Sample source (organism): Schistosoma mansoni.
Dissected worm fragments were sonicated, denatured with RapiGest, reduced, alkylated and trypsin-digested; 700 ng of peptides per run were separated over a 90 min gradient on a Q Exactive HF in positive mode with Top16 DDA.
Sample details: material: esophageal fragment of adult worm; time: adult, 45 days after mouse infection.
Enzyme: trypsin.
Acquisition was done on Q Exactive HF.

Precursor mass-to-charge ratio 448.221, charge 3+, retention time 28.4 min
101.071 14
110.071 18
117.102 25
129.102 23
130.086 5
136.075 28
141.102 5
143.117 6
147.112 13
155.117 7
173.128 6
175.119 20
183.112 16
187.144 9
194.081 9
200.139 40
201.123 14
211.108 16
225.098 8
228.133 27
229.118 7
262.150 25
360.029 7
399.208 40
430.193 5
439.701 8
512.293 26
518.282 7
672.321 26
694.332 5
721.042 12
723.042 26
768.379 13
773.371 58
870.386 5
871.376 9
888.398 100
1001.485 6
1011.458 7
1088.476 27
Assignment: VQNLDTC[+57.0215]LHSR, 99%
Elemental formula: C54H91N19O19S | Calculated mass: 1341.6459 Da | Explained intensity: 63% | Bonds covered: 9 of 10 | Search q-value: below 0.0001 | Order not fixed by the main ion series: V1-Q2
Labelled peaks: 101.071 imm(Q), 110.071 imm(H), 175.119 y1+, 200.139 a2+, 201.123 internal-LD-CO, 211.108 b2-NH3+, 225.098 internal-HS, 228.133 b2+, 229.118 internal-LD, 262.150 y2+, 399.208 y3+, 512.293 y4+, 672.321 y5+, 773.371 y6+, 870.386 y7-H2O+, 871.376 y7-NH3+, 888.398 y7+, 1001.485 y8+